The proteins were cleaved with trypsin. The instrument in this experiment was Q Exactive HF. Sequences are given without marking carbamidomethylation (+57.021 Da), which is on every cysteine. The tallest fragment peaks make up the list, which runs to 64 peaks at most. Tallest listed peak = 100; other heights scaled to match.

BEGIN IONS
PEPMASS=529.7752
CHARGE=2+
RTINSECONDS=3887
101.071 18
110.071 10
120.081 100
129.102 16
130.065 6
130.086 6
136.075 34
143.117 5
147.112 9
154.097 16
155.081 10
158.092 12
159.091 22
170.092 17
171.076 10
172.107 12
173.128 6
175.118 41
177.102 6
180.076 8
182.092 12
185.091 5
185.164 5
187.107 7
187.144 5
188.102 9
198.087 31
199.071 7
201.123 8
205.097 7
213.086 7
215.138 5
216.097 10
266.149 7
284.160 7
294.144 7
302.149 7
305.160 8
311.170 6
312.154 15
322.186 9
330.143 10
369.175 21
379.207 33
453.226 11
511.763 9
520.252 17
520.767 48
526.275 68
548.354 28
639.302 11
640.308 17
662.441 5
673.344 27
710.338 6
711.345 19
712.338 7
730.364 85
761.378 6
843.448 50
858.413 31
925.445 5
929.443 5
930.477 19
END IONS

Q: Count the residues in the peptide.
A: Residue count: 9.

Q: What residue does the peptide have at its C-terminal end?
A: R, arginine.

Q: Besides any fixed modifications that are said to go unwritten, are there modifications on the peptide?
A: No modification to report.

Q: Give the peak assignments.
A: [(175.12, "y1"), (322.19, "y2"), (379.21, "y3"), (526.28, "y4"), (673.34, "y5"), (730.36, "y6"), (843.45, "y7"), (930.48, "y8"), (216.10, "b2"), (158.09, "y1-NH3"), (305.16, "y2-NH3"), (198.09, "b2-H2O"), (199.07, "b2-NH3"), (311.17, "b3-H2O"), (312.15, "b3-NH3"), (369.18, "b4-NH3"), (101.07, "a1"), (188.10, "a2"), (520.77, "p-H2O²⁺"), (173.13, "int SL-CO"), (177.10, "int GF-CO"), (201.12, "int SL"), (205.10, "int GF"), (120.08, "imm F")]

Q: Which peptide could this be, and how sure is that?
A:
#1 QSLGFFGFR: almost certain, 99%